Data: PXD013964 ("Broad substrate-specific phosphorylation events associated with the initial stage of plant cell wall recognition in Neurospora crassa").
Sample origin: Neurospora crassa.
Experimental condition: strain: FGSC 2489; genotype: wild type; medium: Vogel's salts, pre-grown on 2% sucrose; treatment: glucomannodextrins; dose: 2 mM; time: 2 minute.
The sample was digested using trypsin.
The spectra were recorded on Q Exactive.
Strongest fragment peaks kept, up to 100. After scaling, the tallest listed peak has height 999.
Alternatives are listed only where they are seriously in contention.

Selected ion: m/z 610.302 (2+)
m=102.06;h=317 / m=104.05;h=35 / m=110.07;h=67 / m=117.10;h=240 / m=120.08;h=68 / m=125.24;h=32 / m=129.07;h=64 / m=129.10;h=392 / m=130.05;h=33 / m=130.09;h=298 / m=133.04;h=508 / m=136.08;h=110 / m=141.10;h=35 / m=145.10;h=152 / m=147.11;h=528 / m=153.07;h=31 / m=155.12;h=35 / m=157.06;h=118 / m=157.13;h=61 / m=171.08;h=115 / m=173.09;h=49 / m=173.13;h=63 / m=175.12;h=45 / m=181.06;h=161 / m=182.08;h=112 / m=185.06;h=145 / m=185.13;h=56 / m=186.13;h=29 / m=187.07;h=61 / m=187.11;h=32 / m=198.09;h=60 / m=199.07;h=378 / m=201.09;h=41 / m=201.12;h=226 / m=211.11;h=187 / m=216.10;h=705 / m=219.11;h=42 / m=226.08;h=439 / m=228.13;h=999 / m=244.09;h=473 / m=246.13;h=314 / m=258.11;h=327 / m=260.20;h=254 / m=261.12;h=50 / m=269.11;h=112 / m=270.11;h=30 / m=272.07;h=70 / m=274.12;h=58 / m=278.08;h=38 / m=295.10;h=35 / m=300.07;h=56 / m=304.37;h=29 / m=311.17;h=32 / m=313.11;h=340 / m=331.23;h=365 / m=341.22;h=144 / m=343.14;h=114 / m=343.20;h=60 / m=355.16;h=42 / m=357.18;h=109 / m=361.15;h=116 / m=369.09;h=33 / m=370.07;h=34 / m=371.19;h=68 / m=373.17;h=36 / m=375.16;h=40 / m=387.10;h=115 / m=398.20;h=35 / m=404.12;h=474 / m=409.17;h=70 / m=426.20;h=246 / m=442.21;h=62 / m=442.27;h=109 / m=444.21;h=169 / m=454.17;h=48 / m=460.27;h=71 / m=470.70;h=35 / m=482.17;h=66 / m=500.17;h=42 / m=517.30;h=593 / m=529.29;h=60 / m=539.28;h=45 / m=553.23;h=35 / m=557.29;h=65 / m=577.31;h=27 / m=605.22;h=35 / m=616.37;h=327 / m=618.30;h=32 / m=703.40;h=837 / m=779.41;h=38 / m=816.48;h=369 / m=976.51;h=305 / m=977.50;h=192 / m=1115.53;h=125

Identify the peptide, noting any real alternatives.
NEC[Carbamidomethyl]LSVGEAIK
Chance of being right: 0.99
Alternatives: none

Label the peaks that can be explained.
147.11 -> y1 | 260.20 -> y2 | 331.23 -> y3 | 460.27 -> y4 | 517.30 -> y5 | 616.37 -> y6 | 703.40 -> y7 | 816.48 -> y8 | 976.51 -> y9 | 244.09 -> b2 | 404.12 -> b3 | 129.10 -> y1-H2O | 130.09 -> y1-NH3 | 442.27 -> y4-H2O | 343.20 -> y7-H2O++ | 226.08 -> b2-H2O | 387.10 -> b3-NH3 | 500.17 -> b4-NH3 | 216.10 -> a2 | 157.13 -> int. AI-CO | 173.09 -> int. EA-CO | 173.13 -> int. LS-CO | 185.13 -> int. AI | 187.07 -> int. GE | 187.11 -> int. SV | 201.09 -> int. EA | 201.12 -> int. LS | 246.13 -> int. C[Carbamidomethyl]L-CO | 258.11 -> int. GEA | 274.12 -> int. C[Carbamidomethyl]L | 343.14 -> int. C[Carbamidomethyl]LS-H2O | 357.18 -> int. VGEA | 361.15 -> int. C[Carbamidomethyl]LS | 371.19 -> int. GEAI | 373.17 -> int. SVGE | 102.06 -> immonium E | 133.04 -> immonium C(cam)

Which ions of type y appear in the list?
y1, y2, y3, y4, y5, y6, y7, y8 and y9.

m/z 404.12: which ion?
The peak at m/z 404.12 is assigned to b3, which represents the first 3 residues (NEC), charge 1+.

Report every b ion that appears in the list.
b2 and b3.